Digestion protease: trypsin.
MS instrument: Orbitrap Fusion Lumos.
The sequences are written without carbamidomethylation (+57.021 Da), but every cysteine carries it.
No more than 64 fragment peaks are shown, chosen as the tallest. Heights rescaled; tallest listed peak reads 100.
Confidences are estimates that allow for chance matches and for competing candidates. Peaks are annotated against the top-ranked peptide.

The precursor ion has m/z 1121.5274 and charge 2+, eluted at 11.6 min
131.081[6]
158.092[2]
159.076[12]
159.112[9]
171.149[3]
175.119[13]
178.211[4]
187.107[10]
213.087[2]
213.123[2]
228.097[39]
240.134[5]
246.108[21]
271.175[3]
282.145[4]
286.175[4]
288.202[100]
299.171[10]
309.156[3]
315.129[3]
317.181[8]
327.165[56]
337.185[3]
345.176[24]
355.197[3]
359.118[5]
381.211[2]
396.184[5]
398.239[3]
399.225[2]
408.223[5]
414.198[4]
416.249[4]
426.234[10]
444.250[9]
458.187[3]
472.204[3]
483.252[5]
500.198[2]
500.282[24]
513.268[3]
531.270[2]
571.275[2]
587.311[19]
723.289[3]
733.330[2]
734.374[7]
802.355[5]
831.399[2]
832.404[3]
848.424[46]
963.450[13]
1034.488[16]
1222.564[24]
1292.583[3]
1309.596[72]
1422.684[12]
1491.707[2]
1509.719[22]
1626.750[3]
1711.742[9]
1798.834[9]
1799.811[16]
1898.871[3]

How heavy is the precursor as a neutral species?
The value is 2241.040 Da, the product of (m/z − 1.00728) and 2.

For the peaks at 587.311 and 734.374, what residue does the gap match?
A residue mass of 147.068, that of phenylalanine (F), matches the observed gap of 147.063.

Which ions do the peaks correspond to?
y1 = 175.119 | y2 = 288.202 | y4 = 500.282 | y5 = 587.311 | y6 = 734.374 | y7 = 848.424 | y8 = 963.450 | y9 = 1034.488 | y11 = 1222.564 | y12 = 1309.596 | y13 = 1422.684 | y14 = 1509.719 | b2 = 159.076 | b3 = 246.108 | b4 = 345.176 | b5 = 444.250 | b6 = 531.270 | b8 = 733.330 | y1-NH3 = 158.092 | y2-NH3 = 271.175 | y4-NH3 = 483.252 | y7-NH3 = 831.399 | y12-NH3 = 1292.583 | y14-H2O = 1491.707 | b3-H2O = 228.097 | b4-H2O = 327.165 | b5-H2O = 426.234 | b6-H2O = 513.268 | b9-H2O = 802.355 | a2 = 131.081 | a4 = 317.181 | a5 = 416.249 | internal-SV-CO = 159.112 | internal-SV = 187.107 | internal-PD = 213.087 | internal-SVV = 286.175

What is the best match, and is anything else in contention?
SASVVSSDSISTSADNFSPDLR
Chance of being right: 0.99
Other possibilities: none in contention

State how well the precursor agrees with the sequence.
The computed m/z is 1121.5271; the error is therefore +0.2 ppm.

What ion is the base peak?
The identity of the m/z 288.202 peak is y2: the last 2 residues (LR), charge 1+.

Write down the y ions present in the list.
y1, y2, y4, y5, y6, y7, y8, y9, y11, y12, y13 and y14.

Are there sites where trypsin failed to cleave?
Zero missed sites.